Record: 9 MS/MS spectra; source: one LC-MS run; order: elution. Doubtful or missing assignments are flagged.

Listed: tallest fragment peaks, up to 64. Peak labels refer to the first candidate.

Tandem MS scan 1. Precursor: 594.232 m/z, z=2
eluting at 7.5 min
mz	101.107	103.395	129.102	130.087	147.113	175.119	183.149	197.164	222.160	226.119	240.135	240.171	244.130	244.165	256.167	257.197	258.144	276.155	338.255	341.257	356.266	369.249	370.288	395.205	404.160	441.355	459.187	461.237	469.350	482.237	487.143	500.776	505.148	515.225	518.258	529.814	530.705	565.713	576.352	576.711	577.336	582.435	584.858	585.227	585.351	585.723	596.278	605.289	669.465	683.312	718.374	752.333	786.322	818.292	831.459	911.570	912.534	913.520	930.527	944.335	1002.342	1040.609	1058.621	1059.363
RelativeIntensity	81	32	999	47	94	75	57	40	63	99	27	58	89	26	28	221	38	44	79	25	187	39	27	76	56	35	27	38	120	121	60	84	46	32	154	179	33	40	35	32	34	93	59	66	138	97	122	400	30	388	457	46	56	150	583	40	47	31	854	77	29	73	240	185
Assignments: nothing assigned
Proposed sequence: unassigned
Seems to contain ions of: KKVILSGGQEK, charge 2, m/z 593.86; its peaks: 147.113 y(1), 257.197 b(2), 276.155 y(2), 356.266 b(3), 461.237 y(4), 469.350 b(4), 518.258 y(5), 582.435 b(5), 605.289 y(6), 669.465 b(6), 718.374 y(7), 831.459 y(8), 911.570 b(9), 930.527 y(9), 1040.609 b(10), 1058.621 y(10)

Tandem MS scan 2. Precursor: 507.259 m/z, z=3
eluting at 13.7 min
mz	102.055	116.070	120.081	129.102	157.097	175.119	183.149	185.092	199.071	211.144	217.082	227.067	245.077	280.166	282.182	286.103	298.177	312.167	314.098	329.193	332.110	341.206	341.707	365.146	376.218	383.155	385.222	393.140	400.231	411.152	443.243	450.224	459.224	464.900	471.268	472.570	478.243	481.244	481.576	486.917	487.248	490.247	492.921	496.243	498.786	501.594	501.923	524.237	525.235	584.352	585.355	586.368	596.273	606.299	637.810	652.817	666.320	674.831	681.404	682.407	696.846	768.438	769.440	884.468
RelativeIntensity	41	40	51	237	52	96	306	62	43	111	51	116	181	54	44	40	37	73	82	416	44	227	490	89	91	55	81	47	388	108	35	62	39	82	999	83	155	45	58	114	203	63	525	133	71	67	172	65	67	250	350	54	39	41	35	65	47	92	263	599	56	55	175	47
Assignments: nothing assigned
Proposed sequence: no confident match

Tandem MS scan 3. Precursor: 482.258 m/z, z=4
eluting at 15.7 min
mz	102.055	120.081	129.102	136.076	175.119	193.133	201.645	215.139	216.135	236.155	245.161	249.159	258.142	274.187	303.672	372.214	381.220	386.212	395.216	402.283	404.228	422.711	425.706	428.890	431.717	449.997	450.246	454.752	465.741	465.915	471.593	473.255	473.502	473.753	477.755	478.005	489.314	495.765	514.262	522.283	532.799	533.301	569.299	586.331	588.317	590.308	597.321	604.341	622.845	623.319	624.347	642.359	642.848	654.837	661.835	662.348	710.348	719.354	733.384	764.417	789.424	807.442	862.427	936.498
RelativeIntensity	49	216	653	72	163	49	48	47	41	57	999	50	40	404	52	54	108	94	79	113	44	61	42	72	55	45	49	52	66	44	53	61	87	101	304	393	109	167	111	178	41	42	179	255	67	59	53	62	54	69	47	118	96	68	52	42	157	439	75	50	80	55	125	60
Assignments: nothing assigned
Proposed sequence: no confident match

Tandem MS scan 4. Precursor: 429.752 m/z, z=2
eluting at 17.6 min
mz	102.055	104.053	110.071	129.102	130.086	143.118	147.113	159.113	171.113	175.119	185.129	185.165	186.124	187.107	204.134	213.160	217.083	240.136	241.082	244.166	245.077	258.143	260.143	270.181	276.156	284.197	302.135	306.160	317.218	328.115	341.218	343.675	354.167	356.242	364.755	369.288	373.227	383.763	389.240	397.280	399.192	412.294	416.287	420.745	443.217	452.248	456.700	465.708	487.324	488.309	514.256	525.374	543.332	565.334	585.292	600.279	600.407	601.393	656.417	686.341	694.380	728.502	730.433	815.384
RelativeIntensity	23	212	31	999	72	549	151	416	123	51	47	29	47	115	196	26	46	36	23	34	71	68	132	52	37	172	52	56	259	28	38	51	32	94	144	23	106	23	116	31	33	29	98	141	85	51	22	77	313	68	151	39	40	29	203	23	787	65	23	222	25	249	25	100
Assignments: 147.113 y(1) +K, 276.156 y(2) +E, 389.240 y(3) +L, 488.309 y(4) +V, 601.393 y(5) +L, 730.433 y(6) +E, 129.102 y(1)-H2O, 130.086 y(1)-NH3, 258.143 y(2)-H2O, 241.082 b(2)-NH3, 354.167 b(3)-NH3, 452.248 b(4)-H2O, 565.334 b(5)-H2O, 694.380 b(6)-H2O, 420.745 parent-H2O²⁺, 102.055 immonium E
Proposed sequence: QELVLEK
Confidence: fairly high, 90%
Species: Akkermansia muciniphila; Stretches of unproven order: none
Likely interfering peptide: MKIAVIGK, charge 2, m/z 430.28; its peaks: 204.134 y(2), 260.143 b(2), 317.218 y(3), 373.227 b(3), 416.287 y(4), 487.324 y(5), 543.332 b(5), 600.407 y(6), 656.417 b(6), 728.502 y(7)

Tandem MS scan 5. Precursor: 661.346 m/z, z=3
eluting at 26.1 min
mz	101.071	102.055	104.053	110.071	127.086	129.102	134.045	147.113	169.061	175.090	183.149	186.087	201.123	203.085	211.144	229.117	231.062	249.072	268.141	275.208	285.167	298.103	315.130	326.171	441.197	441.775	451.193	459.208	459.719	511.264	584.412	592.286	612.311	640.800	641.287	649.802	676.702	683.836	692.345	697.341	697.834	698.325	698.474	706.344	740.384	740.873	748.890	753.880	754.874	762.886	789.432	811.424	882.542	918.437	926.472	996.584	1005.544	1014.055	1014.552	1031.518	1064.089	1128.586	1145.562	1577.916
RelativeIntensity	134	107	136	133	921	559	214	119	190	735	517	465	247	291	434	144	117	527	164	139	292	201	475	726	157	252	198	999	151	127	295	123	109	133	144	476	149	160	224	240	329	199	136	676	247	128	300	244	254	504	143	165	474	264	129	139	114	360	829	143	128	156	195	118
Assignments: nothing assigned
Proposed sequence: no confident match

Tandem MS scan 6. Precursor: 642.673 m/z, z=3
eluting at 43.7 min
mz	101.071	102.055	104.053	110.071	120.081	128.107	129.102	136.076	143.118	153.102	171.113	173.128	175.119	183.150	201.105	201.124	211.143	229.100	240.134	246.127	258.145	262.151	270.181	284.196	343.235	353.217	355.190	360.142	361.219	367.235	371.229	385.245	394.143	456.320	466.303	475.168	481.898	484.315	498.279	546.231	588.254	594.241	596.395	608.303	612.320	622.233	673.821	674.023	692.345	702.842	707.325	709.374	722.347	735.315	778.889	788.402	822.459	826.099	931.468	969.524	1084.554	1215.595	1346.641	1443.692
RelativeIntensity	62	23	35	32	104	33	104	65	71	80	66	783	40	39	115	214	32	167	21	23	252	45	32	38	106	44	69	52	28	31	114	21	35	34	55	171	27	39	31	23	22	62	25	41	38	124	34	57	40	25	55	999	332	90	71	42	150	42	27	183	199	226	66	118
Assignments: 175.119 y(1) +R, 262.151 y(2) +S, 1215.595 y(10), 608.303 y(10)²⁺, 284.196 b(2) +K[Acetyl]I, 596.395 b(4) +RR, 143.118 a(1), 120.081 immonium F
Proposed sequence: K[Acetyl]IRRDWTFLSGDFSR
Confidence: very low, 30%
Alternatives: something unlisted [medium, 70%]
Likely interfering peptide: TVGLLPMMDFIPNHVSR, charge 3, m/z 643.01; its peaks: 201.124 b(2), 258.145 b(3), 361.219 y(3), 371.229 b(4), 484.315 b(5), 498.279 y(4), 612.320 y(5), 709.374 y(6), 822.459 y(7), 969.524 y(8), 1084.554 y(9), 1346.641 y(11), 1443.692 y(12)

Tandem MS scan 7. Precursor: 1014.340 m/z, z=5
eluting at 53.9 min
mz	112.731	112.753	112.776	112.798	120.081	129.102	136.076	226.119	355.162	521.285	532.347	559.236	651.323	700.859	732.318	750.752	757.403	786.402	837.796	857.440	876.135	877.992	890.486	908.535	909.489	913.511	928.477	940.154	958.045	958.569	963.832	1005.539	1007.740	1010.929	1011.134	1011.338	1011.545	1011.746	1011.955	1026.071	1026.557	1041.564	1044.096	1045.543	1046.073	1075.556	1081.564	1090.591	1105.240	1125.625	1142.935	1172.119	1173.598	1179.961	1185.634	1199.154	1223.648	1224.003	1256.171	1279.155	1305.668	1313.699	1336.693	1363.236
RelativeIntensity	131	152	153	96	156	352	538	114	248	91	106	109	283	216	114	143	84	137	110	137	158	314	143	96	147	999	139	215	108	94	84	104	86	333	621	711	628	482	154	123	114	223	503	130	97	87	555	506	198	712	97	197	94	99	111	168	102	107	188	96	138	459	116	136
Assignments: nothing assigned
Proposed sequence: no confident match

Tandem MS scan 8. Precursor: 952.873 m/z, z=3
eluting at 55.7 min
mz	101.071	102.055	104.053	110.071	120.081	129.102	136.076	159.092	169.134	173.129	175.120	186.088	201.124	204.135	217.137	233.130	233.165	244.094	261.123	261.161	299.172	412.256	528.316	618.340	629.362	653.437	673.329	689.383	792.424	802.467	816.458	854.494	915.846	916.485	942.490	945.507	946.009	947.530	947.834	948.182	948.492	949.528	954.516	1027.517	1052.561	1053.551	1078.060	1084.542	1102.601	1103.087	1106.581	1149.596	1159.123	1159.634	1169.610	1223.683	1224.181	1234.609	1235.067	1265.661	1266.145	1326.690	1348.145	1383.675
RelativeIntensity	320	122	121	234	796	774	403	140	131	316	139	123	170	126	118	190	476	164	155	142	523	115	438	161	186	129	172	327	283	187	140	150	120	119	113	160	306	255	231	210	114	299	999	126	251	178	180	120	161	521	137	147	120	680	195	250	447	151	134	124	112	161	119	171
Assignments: nothing assigned
Proposed sequence: no peptide assigned

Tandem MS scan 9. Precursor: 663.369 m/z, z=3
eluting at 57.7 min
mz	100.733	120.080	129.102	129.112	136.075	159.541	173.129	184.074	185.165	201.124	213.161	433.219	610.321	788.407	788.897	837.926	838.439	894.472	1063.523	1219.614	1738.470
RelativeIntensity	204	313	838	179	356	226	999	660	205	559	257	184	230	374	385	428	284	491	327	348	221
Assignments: nothing assigned
Proposed sequence: not identified

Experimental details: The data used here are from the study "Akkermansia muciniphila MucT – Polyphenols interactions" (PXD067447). The analysed material came from Akkermansia muciniphila ATCC BAA-835. Experimental condition: strain: MucT (ATCC BAA-835); material: cells; medium: basal medium; treatment: vehicle control; time: 21 h. Peptides were produced with trypsin as the protease. The instrument in this experiment was Orbitrap Exploris 480; ions were fragmented by HCD.